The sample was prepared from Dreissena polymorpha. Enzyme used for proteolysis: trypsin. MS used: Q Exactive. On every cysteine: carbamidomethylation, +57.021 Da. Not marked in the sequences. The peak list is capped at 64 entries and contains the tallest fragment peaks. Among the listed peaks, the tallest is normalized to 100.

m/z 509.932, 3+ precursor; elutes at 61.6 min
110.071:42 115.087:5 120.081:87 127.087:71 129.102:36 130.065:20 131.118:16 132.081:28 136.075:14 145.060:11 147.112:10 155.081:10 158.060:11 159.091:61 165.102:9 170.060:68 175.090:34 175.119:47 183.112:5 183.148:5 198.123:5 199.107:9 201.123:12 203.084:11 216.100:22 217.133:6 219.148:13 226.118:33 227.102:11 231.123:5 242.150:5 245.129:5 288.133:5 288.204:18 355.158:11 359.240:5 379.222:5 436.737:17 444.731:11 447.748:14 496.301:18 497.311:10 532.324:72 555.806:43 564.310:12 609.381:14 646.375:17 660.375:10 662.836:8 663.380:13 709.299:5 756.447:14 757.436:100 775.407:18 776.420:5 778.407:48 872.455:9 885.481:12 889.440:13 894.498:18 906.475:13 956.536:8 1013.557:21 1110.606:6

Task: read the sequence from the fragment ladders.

Precursor m/z = 509.932, charge = 3+, neutral mass = 1526.774 Da.

y ions, from the C-terminus, starting at water plus a proton (19.018):
y1 175.119: +156.101 = R
y2 288.204: +113.085 = L/I
y3 359.240: +71.036 = A
y4 496.301: +137.061 = H
y5 609.381: +113.080 = L/I
y6 756.447: +147.066 = F
y7 885.481: +129.034 = E
y8 956.536: +71.055 = A
y9 1013.557: +57.021 = G
y10 1110.606: +97.049 = P
Step from the last y ion to MH+: 417.18 = residues left unassigned

Sequence with mass gaps: [gap 417.18]PGAEFLHALR. Mass does not tell L from I, so L stands for either.

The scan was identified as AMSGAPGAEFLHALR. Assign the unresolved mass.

The gap of 417.18 is AMSGA, calculated 417.168.
Calculated mass 1526.766 Da; observed 1526.774 Da.

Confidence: secure, 99%
Fragment ions:
mz,ion
110.071,imm. H
120.081,imm. F
175.090,a2
175.119,y1
203.084,b2
216.100,int. SGA
226.118,int. GAP
288.204,y2
355.158,int. PGAE
359.240,y3
496.301,y4
555.806,y10^2
609.381,y5
756.447,y6
885.481,y7
956.536,y8
1013.557,y9
1110.606,y10